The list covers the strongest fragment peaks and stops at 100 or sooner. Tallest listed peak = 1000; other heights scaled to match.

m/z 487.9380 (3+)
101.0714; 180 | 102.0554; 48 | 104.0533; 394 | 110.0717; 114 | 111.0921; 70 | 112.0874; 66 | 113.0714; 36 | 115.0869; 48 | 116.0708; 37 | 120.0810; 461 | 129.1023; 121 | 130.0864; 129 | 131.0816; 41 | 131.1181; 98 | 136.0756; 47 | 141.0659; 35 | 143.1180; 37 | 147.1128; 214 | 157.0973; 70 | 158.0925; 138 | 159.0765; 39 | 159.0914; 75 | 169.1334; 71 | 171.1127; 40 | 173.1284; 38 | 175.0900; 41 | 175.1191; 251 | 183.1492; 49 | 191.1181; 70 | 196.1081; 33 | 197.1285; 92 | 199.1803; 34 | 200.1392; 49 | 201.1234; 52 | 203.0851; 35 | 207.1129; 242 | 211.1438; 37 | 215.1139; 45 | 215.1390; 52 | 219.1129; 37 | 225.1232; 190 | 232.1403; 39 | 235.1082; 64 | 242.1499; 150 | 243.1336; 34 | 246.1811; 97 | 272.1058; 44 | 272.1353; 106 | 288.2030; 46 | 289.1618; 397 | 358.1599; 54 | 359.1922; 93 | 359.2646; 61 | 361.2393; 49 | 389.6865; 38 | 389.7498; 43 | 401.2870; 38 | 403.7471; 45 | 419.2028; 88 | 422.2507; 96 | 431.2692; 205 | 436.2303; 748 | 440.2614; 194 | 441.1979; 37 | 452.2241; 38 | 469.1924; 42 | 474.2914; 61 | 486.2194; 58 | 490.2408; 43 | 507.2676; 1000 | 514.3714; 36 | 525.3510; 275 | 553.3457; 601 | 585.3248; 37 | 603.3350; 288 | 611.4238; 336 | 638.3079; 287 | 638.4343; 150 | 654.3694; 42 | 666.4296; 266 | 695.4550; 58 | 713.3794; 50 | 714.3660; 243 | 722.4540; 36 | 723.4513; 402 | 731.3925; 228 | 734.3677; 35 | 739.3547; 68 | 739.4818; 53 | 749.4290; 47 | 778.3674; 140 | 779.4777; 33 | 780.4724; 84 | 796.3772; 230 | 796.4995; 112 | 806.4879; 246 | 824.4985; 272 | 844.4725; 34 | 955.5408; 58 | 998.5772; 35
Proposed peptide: RPVSLLGTMAFGGR
Confidence in the match: 99%
Alternative assignments: none in contention
Formula: C64H108N20O17S
Calculated monoisotopic mass: 1460.7922 Da
Precursor error: -0.0 ppm
Intensity explained: 62%
Measured neutral mass: 1460.792 Da
Order taken from the database: R1-S4
What each peak is: 175.1191: y1 | 232.1403: y2 | 289.1618: y3 | 436.2303: y4 | 507.2676: y5 | 638.3079: y6 | 739.3547: y7 | 796.3772: y8 | 440.2614: b4 | 553.3457: b5 | 666.4296: b6 | 723.4513: b7 | 824.4985: b8 | 955.5408: b9 | 158.0925: y1-NH3 | 215.1139: y2-NH3 | 272.1353: y3-NH3 | 419.2028: y4-NH3 | 490.2408: y5-NH3 | 778.3674: y8-H2O | 389.6865: y8-H2O²⁺ | 422.2507: b4-H2O | 806.4879: b8-H2O | 403.7471: b8-H2O²⁺ | 525.3510: a5 | 638.4343: a6 | 695.4550: a7 | 796.4995: a8 | 131.0816: internal GT-CO | 141.0659: internal GT-H2O | 143.1180: internal LG-CO | 159.0765: internal GT | 169.1334: internal PV-CO | 171.1127: internal LG | 173.1284: internal SL-CO | 175.0900: internal MA-CO | 191.1181: internal AF-CO | 197.1285: internal PV | 201.1234: internal SL | 203.0851: internal MA | 219.1129: internal AF | 104.0533: imm(M) | 112.0874: imm(R-NH3) | 120.0810: imm(F)

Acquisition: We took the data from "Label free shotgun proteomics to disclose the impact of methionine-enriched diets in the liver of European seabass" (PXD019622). The sample originates from Dicentrarchus labrax. Recorded for this sample: material: liver; time: 85 days of feeding. Cleavage enzyme: trypsin. Instrument for these spectra: Q Exactive.